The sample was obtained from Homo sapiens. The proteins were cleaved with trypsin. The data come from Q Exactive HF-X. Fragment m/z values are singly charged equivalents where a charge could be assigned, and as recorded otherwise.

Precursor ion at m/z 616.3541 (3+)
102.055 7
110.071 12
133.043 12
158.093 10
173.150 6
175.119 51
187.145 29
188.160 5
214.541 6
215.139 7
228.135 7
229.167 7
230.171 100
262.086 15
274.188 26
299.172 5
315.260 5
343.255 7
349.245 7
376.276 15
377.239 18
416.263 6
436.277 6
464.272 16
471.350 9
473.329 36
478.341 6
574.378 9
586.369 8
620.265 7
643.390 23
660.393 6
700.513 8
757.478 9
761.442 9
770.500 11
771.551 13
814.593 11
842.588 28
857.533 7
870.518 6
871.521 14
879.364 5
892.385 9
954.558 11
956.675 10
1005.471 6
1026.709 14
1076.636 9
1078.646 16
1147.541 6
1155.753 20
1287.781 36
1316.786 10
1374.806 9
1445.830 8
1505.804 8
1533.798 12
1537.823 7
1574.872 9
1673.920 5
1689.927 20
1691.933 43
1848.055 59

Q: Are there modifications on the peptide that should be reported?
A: Yes. Modification entry: a TMT 6/10/11-plex tag on the N-terminus, a TMT 6/10/11-plex tag on K2 and carbamidomethylation on C8.

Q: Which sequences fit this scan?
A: (tmt)-LK(tmt)AAIAEC(cam)EEVR
Confidence: confident

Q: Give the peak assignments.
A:
ion	m/z
E immonium	102.06
C(cam) immonium	133.04
y1-NH3	158.09
y1	175.12
tag ion	230.17
y2	274.19
a1	315.26
b1	343.26
b5^2	478.34
b2	700.51
b3	771.55
a4	814.59
b4	842.59
y7	892.39
y8	1005.47
b6	1026.71
y10	1147.54
b7	1155.75

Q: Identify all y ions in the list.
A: y1, y2, y7, y8 and y10.